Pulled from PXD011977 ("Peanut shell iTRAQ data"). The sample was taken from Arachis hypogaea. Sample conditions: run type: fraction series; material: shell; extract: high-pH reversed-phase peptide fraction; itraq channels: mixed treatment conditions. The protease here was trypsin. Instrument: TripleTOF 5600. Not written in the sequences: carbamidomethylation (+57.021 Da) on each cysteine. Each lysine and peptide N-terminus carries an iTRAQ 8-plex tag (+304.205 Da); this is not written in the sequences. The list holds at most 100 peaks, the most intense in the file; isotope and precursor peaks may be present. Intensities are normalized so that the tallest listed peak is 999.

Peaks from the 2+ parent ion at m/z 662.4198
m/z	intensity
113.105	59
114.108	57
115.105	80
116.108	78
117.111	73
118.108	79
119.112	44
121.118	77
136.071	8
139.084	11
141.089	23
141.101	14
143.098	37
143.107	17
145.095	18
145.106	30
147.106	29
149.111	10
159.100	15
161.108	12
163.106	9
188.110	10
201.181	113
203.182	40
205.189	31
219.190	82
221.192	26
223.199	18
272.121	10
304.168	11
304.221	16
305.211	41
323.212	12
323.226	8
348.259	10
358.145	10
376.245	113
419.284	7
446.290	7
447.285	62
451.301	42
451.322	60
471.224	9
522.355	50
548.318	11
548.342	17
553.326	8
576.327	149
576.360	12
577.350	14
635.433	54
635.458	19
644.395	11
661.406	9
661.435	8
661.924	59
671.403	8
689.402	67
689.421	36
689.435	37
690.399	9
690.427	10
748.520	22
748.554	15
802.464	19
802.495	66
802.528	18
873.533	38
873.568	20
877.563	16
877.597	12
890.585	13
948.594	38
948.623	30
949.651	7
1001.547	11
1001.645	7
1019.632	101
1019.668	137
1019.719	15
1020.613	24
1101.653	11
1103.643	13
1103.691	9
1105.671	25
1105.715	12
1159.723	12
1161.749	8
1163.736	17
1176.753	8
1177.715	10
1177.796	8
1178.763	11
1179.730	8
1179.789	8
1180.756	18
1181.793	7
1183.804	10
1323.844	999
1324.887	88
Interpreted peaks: 1323.844 (p), 576.327 (b3), 376.245 (b1), 115.105 (reporter), 118.108 (reporter), 116.108 (reporter), 121.118 (reporter), 117.111 (reporter), 802.495 (b5), 447.285 (b2), 451.322 (y1), 113.105 (reporter), 114.108 (reporter), 635.433 (y3), 522.355 (y2), 119.112 (reporter), 305.211 (whole tag), 948.594 (y6), 873.533 (b6), 689.421 (b4), 748.520 (y4), 548.342 (a3), 877.563 (y5), 348.259 (a1), 690.427 (b4 13C), 671.403 (b4-H2O), 419.284 (a2)
Candidates, best first: {"AAEILAK": "99%"}
Modified residues: only the fixed ones
Calculated monoisotopic mass: 1322.8383 Da
Precursor error: -10.0 ppm
Backbone bonds with an ion: 6 of 6
Order not shown by the fragments: none